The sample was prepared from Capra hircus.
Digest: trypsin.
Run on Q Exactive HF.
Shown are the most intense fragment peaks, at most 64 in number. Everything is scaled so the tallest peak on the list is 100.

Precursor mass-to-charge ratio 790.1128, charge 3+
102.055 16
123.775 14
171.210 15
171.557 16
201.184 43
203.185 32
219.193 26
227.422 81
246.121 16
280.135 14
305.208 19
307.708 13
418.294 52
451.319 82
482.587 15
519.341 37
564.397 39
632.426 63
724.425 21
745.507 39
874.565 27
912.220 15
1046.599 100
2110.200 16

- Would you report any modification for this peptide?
  Yes, it has an iTRAQ 8-plex tag on the N-terminus, carbamidomethylation on C13 and an iTRAQ 8-plex tag on K15.

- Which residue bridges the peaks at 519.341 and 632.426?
  Gap: 113.085 | Match: leucine or isoleucine (L/I) | Residue mass: 113.084

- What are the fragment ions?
  y1 = 451.32 | y2 = 564.40 | y3 = 724.43 | b1 = 418.29 | b2 = 519.34 | b3 = 632.43 | b4 = 745.51 | b7 = 1046.60 | immonium E = 102.06

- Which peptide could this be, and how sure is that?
  (itraq8)-LTLLEGDILDEQC(cam)LK(itraq8) - near certain, 99%

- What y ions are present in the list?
  y1, y2 and y3.

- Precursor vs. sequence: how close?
  Using the theoretical m/z of 790.1133, one obtains an error of -0.6 ppm.